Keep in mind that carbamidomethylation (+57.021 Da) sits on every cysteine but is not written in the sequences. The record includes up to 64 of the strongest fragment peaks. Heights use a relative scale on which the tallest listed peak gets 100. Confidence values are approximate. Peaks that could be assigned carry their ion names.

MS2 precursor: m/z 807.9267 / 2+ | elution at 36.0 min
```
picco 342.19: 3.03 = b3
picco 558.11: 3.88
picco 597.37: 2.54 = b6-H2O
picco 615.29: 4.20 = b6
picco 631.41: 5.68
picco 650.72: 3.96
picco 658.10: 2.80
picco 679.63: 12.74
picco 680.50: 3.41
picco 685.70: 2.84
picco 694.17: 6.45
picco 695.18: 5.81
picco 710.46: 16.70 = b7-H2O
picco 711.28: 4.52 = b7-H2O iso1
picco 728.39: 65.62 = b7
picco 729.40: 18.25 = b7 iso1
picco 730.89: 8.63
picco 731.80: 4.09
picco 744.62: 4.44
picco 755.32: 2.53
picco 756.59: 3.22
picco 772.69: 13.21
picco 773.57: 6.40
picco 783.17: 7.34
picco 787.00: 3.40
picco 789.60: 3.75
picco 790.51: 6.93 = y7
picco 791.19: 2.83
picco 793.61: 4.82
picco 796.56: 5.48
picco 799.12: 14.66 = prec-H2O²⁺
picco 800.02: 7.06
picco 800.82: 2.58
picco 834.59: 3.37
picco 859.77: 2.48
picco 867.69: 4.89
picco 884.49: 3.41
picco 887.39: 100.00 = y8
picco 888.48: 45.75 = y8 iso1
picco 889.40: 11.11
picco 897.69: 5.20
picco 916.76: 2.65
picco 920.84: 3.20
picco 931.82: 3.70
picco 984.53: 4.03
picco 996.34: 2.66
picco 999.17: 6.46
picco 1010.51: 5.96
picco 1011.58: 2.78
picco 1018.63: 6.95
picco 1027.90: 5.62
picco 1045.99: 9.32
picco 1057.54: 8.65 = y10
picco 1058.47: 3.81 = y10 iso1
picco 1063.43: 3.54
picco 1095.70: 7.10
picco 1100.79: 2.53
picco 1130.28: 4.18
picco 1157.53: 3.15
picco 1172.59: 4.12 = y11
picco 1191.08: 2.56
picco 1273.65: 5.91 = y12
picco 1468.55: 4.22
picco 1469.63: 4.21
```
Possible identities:
#1 DILTDGIPGCIEALK 0.99
Modifications: only the fixed ones; Calculated monoisotopic mass: 1613.8335 Da; Precursor error: +3.3 ppm; Bond coverage: 6 of 14; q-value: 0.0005; Order not shown by the fragments: D1-L3, G9-K15

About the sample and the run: The sample was prepared from Eubacterium limosum. Conditions of this sample: strain: ATCC 8486; genome: CP019962.1; material: cells; treatment: gamma-butyrobetaine as growth substrate; dose: 50 mM; medium: defined anaerobic low salt medium. Cleaved with trypsin. The experiment used Orbitrap Fusion as its mass spectrometer. Fragment m/z values are accurate only to about 0.5.